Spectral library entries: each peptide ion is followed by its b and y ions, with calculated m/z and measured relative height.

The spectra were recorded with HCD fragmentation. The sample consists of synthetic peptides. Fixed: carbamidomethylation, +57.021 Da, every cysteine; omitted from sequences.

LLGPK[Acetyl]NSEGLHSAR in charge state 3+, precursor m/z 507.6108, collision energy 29
<peaks>
175.119  11 <y1>
227.175  16 <b2>
235.627  6 <y4++>
284.197  6 <b3>
320.680  2 <y6++>
333.188  9 <y3>
428.717  2 <y8++>
470.247  18 <y4>
485.739  10 <y9++>
570.791  13 <y10++>
619.318  31 <y11++>
640.353  9 <y6>
647.829  100 <y12++>
704.371  6 <y13++>
769.395  4 <y7>
856.427  10 <y8>
970.470  16 <y9>
1140.576  5 <y10>
</peaks>

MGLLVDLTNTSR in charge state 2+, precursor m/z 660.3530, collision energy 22
<peaks>
175.119  2 <y1>
189.069  10 <b2>
262.151  4 <y2>
302.153  51 <b3>
363.199  4 <y3>
415.237  37 <b4>
477.242  12 <y4>
509.780  6 <y9++>
514.306  34 <b5>
566.322  10 <y10++>
578.289  28 <y5>
594.833  3 <y11++>
629.333  12 <b6>
691.373  18 <y6>
742.417  7 <b7>
806.400  100 <y7>
843.464  4 <b8>
905.469  80 <y8>
957.507  1 <b9>
1018.553  28 <y9>
1058.555  2 <b10>
1131.637  2 <y10>
1188.658  5 <y11>
</peaks>

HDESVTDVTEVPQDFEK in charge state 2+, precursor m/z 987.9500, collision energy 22
<peaks>
147.113  4 <y1>
253.093  18 <b2>
276.155  3 <y2>
382.136  7 <b3>
423.224  9 <y3>
469.168  6 <b4>
538.251  4 <y4>
568.236  16 <b5>
669.284  6 <b6>
763.362  100 <y6>
784.311  17 <b7>
862.430  20 <y7>
883.379  24 <b8>
984.427  7 <b9>
991.473  9 <y8>
1092.521  23 <y9>
1113.469  21 <b10>
1191.589  14 <y10>
1212.538  76 <b11>
1306.616  8 <y11>
1407.664  17 <y12>
1506.732  4 <y13>
1552.676  6 <b14>
1593.764  6 <y14>
1722.807  7 <y15>
</peaks>